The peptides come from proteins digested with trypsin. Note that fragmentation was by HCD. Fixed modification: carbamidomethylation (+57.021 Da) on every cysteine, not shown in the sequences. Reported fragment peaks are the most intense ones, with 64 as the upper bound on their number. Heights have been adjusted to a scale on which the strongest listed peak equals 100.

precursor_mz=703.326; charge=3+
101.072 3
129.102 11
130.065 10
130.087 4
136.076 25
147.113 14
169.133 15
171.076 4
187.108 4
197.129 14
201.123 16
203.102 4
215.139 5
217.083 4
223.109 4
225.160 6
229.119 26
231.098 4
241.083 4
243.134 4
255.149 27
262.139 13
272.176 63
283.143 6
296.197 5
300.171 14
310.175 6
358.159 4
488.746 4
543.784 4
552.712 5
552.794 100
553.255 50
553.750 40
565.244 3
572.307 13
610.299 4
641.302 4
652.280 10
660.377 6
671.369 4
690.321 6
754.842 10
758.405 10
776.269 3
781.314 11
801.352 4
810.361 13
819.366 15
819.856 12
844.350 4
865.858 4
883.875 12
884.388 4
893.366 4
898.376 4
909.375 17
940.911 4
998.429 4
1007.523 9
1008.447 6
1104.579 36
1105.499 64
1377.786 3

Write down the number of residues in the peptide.
Residue count: 18.

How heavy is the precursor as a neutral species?
The value is 2106.956 Da, the product of (m/z − 1.00728) and 3.

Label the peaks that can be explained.
147.11 (y1+ +K) | 660.38 (y6+) | 1007.52 (y9+ +PSY) | 1104.58 (y10+ +P) | 552.79 (y10++) | 610.30 (y11++ +D) | 690.32 (y12++ +C) | 754.84 (y13++ +E) | 819.37 (y14++ +E) | 883.88 (y15++ +E) | 229.12 (b2+ +ID) | 129.10 (y1-H2O+) | 130.09 (y1-NH3+) | 543.78 (y10-H2O++) | 810.36 (y14-H2O++) | 201.12 (a2+) | 358.16 (internal DLE) | 101.07 (immonium Q) | 136.08 (immonium Y)

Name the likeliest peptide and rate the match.
1. IDLEEECDPPSYTAGQRK - confident

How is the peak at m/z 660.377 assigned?
m/z 660.377 is y6+: the last 6 residues (TAGQRK), charge 1+.

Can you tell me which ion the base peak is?
The peak at m/z 552.794 is assigned to y10++, which represents the last 10 residues (PPSYTAGQRK), charge 2+.